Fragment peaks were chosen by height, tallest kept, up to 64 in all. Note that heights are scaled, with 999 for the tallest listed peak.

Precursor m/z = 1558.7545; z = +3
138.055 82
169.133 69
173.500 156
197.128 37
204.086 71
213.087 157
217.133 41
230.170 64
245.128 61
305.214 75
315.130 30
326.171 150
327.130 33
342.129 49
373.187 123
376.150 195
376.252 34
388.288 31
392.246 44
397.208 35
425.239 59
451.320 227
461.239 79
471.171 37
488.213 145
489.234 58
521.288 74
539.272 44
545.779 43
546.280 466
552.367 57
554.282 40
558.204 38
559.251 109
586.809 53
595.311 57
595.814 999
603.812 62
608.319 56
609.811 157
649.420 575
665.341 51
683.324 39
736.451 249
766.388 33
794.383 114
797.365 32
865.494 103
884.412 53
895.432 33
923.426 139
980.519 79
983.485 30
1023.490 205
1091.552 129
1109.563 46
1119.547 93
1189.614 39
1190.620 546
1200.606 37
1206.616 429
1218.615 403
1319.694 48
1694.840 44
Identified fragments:
649.420: y3
546.280: y7-H2O++
1206.616: y8
1218.615: b9-CH4SO
736.451: y4
451.320: y1
376.150: internal PDY
326.171: internal PVE
488.213: internal PFQD
923.426: b6
1091.552: y7-H2O
373.187: internal PFQ
794.383: b5
559.251: internal PFQDA
865.494: y5
1119.547: b8-CH4SO
980.519: y6
305.214: whole tag
521.288: b2
603.812: y8++
425.239: internal PVEV
489.234: internal EM[Oxidation]LV
552.367: y2
608.319: b3
665.341: b4
342.129: internal PED
1319.694: y9
1109.563: y7
392.246: b1
1694.840: y12
554.282: internal PVEVE
683.324: internal PVEVEE
558.204: internal PEDES
471.171: internal PEDE
397.208: internal APVE
895.432: a6
766.388: a5
315.130: internal QDA
Peptide call: [TMTpro]-SESGEEM[Oxidation]LVPFQDAPVEVEENTELPDYLPEDESPTK[TMTpro] (confidence 90%)
Mods: a TMTpro tag on the N-terminus, oxidation on M7 and a TMTpro tag on K36; Molecular formula: C191[13C]14H315N41[15N]4O76S; Cleavages seen: 16 of 35; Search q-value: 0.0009; Measured neutral mass: 4673.242 Da

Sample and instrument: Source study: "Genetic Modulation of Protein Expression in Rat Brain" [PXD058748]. Sampled organism(s): Rattus norvegicus. Experimental condition: material: whole brain. The proteins underwent trypsin digestion. Recorded with HCD fragmentation (instrument: Orbitrap Fusion).